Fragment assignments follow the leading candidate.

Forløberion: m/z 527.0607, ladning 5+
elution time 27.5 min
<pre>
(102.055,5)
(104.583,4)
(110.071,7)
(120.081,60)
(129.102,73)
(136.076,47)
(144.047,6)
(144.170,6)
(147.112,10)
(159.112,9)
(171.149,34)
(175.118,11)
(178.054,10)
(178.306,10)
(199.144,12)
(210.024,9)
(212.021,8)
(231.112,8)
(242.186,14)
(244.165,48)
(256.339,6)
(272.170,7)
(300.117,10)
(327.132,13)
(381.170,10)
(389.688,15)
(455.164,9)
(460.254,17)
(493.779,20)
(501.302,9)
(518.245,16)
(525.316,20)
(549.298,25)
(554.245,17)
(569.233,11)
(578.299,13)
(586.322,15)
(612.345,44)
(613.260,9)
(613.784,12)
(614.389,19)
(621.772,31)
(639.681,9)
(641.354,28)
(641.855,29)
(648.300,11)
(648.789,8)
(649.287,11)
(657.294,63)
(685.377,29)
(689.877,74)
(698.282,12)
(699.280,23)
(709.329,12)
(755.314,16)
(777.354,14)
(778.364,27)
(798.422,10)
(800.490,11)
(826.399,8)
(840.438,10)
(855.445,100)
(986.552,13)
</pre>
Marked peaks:
147.112 y1 +K
244.165 y2 +P
501.302 y4 +KE
614.389 y5 +L
800.490 y7 +SV
986.552 y9 +GE
493.779 y9²⁺
586.322 y11²⁺ +GQ
621.772 b11²⁺
657.294 b12²⁺ +A
129.102 y1-H2O
549.298 y10-NH3²⁺
613.260 b11-NH3²⁺
648.300 b12-H2O²⁺
648.789 b12-NH3²⁺
102.055 E immonium
110.071 H immonium
120.081 F immonium
136.076 Y immonium
649.287 b12-NH3²⁺ 13C
Putative peptide: YNHDGEAGRLEAFGQGESVLKEPK (confidence 0.90)
Modified residues: none | Molecular formula: C114H175N33O39 | Theoretical neutral mass: 2630.2725 Da | Mass error: -2.0 ppm | Matched intensity: 39% | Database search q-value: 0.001 | Taxon: Homo sapiens | Measured neutral mass: 2630.267 Da | Residues whose order the peaks leave open: Y1-E11, G14-Q15, G16-E17, S18-V19, K21-E22

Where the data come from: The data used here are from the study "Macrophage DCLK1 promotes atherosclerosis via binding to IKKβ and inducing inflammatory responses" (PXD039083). Sample source (organism): Homo sapiens. The study asks how macrophage DCLK1 promotes atherosclerosis. Proteins binding DCLK1 were identified by anti-Flag co-immunoprecipitation from 293T cells transfected with Flag-DCLK1, with IgG as negative control, followed by LC-MS/MS. Experimental condition: strain: HEK293T; material: cell lysate immunoprecipitate; genotype: Flag-DCLK1 overexpression; extract: co-immunoprecipitation. Peptides were generated by digestion with trypsin. Acquisition details: instrument Q Exactive Plus, fragmentation HCD.